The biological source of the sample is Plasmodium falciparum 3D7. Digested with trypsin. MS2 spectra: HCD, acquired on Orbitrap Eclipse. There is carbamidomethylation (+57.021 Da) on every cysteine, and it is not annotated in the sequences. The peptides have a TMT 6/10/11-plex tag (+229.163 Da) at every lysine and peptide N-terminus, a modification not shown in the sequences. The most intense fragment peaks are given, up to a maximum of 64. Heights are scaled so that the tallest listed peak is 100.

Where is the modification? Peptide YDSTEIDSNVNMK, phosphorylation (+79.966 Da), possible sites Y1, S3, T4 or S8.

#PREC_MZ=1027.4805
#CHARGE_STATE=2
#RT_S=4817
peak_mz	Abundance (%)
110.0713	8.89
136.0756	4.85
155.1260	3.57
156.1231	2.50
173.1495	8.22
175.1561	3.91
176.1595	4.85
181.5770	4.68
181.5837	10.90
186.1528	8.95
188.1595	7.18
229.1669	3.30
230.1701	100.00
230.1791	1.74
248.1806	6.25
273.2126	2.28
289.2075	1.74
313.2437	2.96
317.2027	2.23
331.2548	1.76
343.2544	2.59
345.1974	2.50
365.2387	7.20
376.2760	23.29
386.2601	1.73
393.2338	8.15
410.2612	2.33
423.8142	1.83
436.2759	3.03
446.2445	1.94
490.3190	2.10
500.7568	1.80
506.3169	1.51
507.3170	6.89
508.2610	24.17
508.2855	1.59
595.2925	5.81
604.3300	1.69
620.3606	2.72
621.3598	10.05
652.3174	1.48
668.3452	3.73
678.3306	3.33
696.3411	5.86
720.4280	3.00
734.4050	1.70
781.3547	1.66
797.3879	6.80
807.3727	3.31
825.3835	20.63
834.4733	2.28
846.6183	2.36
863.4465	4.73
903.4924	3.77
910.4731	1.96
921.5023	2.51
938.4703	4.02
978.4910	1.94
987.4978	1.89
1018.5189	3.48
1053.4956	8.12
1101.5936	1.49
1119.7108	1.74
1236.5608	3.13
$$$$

The site turns out to be S8: YDSTEIDS(ph)NVNMK. For b4 at 696.3411, b5 at 825.3835 and b7 at 1053.4956, S8 gives a match and placement on T4 gives none. Compatible with b4 at 696.3411, b5 at 825.3835 and b7 at 1053.4956: S8. Not compatible: S3. Putting the modification on S8 matches b1 at 393.2338, b2 at 508.2610 and b5 at 825.3835; putting it on Y1 does not.

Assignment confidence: secure, 99%
Ion assignments:
- 136.08: immonium Y
- 230.17: whole tag
- 365.24: a1
- 376.28: y1
- 393.23: b1
- 507.32: y2
- 508.26: b2
- 595.29: b3
- 604.33: y3-NH3
- 621.36: y3
- 668.35: a4
- 678.33: b4-H2O
- 696.34: b4
- 720.43: y4
- 797.39: a5
- 807.37: b5-H2O
- 825.38: b5
- 834.47: y5
- 903.49: y6-H3PO4
- 910.47: a6
- 938.47: b6
- 978.49: p-H3PO4++
- 1018.52: y7-H3PO4
- 1053.50: b7
- 1236.56: b9-H3PO4